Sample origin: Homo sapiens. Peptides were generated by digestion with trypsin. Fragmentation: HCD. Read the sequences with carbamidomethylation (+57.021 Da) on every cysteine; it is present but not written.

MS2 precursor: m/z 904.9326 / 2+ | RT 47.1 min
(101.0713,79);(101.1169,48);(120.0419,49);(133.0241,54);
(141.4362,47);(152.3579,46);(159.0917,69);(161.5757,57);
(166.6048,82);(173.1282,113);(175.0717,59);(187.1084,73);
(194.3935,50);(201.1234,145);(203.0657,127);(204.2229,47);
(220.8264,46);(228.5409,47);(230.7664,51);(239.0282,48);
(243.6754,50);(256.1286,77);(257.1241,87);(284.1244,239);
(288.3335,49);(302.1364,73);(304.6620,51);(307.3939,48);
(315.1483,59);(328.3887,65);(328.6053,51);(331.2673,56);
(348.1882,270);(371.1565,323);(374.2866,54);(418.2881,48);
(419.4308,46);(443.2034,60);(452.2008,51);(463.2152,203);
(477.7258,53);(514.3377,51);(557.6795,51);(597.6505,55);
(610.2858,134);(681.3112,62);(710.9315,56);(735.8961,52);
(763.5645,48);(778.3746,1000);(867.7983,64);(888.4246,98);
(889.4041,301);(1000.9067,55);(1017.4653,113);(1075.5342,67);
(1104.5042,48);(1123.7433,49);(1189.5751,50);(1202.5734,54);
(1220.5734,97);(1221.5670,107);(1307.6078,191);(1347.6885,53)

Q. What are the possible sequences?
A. N(deam)SVSLSWQQPAFDGGSK
Reliability: secure

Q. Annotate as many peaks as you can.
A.
  101.0713 Q immonium
  159.0917 W immonium
  173.1282 internal-SL-CO
  175.0717 a2
  187.1084 internal-SV
  201.1234 internal-SL
  203.0657 b2
  257.1241 internal-QQ
  284.1244 b3-H2O
  302.1364 b3
  315.1483 internal-WQ
  348.1882 y4
  371.1565 b4-H2O
  443.2034 internal-WQQ
  463.2152 y5
  610.2858 y6
  681.3112 y7
  778.3746 y8
  888.4246 y9-H2O
  889.4041 y9-NH3
  1017.4653 y10-NH3
  1202.5734 y11-H2O
  1220.5734 y11
  1221.5670 y11 13C
  1307.6078 y12